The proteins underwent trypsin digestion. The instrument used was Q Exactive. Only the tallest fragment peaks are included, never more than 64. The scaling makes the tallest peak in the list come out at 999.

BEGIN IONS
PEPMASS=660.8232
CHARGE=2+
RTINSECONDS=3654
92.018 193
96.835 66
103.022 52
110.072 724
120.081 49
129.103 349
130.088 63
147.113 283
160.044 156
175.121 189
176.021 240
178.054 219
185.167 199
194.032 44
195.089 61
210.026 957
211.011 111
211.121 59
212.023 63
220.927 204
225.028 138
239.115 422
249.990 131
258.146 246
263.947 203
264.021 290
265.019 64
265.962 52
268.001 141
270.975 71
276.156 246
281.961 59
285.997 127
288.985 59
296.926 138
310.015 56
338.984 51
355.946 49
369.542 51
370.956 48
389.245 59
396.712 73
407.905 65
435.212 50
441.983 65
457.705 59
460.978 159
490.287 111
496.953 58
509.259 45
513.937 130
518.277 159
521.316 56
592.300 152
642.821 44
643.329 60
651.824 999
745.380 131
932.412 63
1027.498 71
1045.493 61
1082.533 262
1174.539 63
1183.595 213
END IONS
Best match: HTGKDYETIEK
How sure: secure
Elemental formula: C57H89N15O21 | Precursor mass error: -2.9 ppm | Backbone bonds with an ion: 6 of 10 | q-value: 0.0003 | Residues whose order the peaks leave open: G3-E7
Interpreted peaks: 651.824 = p-H2O 2+, 110.072 = immonium H, 239.115 = b2, 129.103 = y1-H2O, 147.113 = y1, 1082.533 = y9, 258.146 = y2-H2O, 276.156 = y2, 1183.595 = y10, 592.300 = y10 2+, 490.287 = y4, 1027.498 = b9-H2O, 932.412 = b8, 130.088 = y1-NH3, 1174.539 = b10, 1045.493 = b9, 457.705 = b8-H2O 2+, 211.121 = a2, 389.245 = y3